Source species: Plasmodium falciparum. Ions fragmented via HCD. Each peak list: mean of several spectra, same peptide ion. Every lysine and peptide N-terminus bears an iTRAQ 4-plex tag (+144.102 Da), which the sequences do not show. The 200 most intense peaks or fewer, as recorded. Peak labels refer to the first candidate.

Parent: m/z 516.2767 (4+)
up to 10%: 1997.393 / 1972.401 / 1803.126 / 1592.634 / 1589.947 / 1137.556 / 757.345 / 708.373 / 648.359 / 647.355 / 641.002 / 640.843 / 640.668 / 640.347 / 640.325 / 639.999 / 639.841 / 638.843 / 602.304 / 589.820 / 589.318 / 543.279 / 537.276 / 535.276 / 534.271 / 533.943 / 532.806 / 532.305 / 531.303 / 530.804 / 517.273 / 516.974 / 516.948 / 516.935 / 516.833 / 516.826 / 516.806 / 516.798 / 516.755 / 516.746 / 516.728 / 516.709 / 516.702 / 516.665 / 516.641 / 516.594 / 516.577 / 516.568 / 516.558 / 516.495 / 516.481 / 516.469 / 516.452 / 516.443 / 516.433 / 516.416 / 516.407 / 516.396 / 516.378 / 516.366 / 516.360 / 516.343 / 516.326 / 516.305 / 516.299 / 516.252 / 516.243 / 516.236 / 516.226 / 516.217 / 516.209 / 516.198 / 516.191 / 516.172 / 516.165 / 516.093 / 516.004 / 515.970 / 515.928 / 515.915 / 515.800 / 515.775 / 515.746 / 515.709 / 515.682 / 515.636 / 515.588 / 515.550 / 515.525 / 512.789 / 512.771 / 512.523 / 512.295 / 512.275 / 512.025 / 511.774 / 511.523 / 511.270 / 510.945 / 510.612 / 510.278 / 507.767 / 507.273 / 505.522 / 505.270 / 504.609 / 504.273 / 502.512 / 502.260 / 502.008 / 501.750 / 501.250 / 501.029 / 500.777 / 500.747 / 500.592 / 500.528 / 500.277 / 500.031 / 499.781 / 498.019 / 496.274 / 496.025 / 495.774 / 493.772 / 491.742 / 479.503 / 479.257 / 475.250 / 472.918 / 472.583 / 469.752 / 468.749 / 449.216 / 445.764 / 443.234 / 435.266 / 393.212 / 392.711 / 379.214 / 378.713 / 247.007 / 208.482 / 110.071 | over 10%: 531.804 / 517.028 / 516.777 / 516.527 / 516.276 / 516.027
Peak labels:
- y3, 435.27
- y7++, 531.80
- y8++, 589.32
- y9++, 639.84
- y10++, 708.37
- y10+++, 472.58
- y11+++, 510.28
- y13+++, 602.30
- b3, 534.27
- b4, 647.36
- b5++, 392.71
- b6++, 443.23
- b7++, 500.75
- b11+++, 543.28
- b7-H2O++, 491.74
- prec-CH4SO++++, 500.28
- prec-H2O++++, 511.77
- prec-NH3++++, 512.03
- prec++++, 516.28
- immonium H, 110.07
- b5++ M+1, 393.21
- y10+++ M+1, 472.92
- prec-CH4SO++++ M+1, 500.53
- prec-CH4SO++++ M+2, 500.78
- prec-CH4SO++++ M+3, 501.03
- b7++ M+1, 501.25
- b7++ M+2, 501.75
- b7++ M+3, 502.26
- y11+++ M+1, 510.61
- y11+++ M+2, 510.95
- prec-NH3++++ M+1, 512.28
- prec-NH3++++ M+2, 512.52
- prec-NH3++++ M+3, 512.77
- y7++ M+1, 532.31
- y7++ M+2, 532.81
- b3 M+1, 535.28
- y8++ M+1, 589.82
- y9++ M+1, 640.35
- y9++ M+2, 640.84
- b4 M+1, 648.36
First choice: LM[+15.9949]ELHTDPKEESGK
Reliability: very strong, 99%
Runners-up: none close
Modifications: oxidation on M2
Formula: C80[13C]9H148N21[15N]3O29S
Theoretical neutral mass: 2061.0778 Da
Source protein: Small ribosomal subunit protein eS1 (RPS3A, O97313)